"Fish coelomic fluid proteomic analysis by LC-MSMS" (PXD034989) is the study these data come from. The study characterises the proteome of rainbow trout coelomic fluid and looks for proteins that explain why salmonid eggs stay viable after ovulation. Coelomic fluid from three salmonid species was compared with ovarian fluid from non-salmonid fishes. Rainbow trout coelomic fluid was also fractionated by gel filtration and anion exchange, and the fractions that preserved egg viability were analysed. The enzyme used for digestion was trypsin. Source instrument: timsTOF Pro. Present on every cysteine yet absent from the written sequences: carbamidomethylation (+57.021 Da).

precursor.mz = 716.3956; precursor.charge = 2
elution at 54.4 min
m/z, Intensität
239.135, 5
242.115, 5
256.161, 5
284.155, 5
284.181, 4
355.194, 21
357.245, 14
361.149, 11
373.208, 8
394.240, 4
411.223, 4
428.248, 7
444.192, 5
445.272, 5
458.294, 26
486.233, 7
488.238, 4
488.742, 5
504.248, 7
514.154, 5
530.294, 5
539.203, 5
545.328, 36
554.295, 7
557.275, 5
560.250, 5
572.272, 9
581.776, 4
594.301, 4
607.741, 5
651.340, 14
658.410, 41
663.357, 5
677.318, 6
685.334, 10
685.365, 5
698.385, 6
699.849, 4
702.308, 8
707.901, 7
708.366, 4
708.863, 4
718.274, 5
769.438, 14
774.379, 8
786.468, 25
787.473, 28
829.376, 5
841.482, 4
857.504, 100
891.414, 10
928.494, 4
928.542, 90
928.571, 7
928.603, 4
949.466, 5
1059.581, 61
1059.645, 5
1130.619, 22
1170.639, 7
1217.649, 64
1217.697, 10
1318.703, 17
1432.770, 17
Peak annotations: b4-H2O 355.194, y3 357.245, b4 373.208, y4 458.294, b5-H2O 486.233, b5 504.248, y10²⁺ 530.294, y5 545.328, b6-H2O 557.275, y13-NH3²⁺ 651.340, y6 658.410, y7-NH3 769.438, b8 774.379, y7 786.468, y8 857.504, y9 928.542, y10 1059.581, y11 1130.619, y12 1217.649, y13 1318.703
Possible peptides: {"LTSAMAAQLSTPIK": "confident, 99%"}
Elemental formula: C62H110N16O20S
Share of listed intensity explained: 67%
Bonds covered: 11 of 13
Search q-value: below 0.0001
Precursor neutral mass: 1430.777 Da
Order not fixed by the main ion series: P12-K14